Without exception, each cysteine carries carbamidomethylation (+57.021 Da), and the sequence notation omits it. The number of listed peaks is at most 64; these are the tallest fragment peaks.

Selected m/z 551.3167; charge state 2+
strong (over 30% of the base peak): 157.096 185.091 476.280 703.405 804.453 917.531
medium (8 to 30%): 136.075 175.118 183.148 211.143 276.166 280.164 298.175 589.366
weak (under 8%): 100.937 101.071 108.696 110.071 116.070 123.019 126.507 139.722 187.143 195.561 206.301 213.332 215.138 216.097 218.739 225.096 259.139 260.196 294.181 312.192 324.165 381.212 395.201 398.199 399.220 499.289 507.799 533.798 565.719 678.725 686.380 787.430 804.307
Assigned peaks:
- 175.118: y1
- 276.166: y2
- 476.280: y4
- 589.366: y5
- 703.405: y6
- 804.453: y7
- 917.531: y8
- 507.799: y9++
- 185.091: b2
- 298.175: b3
- 399.220: b4
- 259.139: y2-NH3
- 686.380: y6-NH3
- 787.430: y7-NH3
- 499.289: y9-NH3++
- 280.164: b3-H2O
- 381.212: b4-H2O
- 157.096: a2
- 183.148: PI-CO internal
- 187.143: IT-CO internal
- 211.143: PI internal
- 215.138: IT internal
- 216.097: TN internal
- 294.181: PIT-H2O internal
- 312.192: PIT internal
Likeliest peptide: SPITNISITR - 99%
Cleavages seen: 8 of 9; Order taken from the database: S7-I8

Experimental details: Protease for the digest: trypsin. Tandem mass spectra were obtained on Q Exactive by means of HCD fragmentation.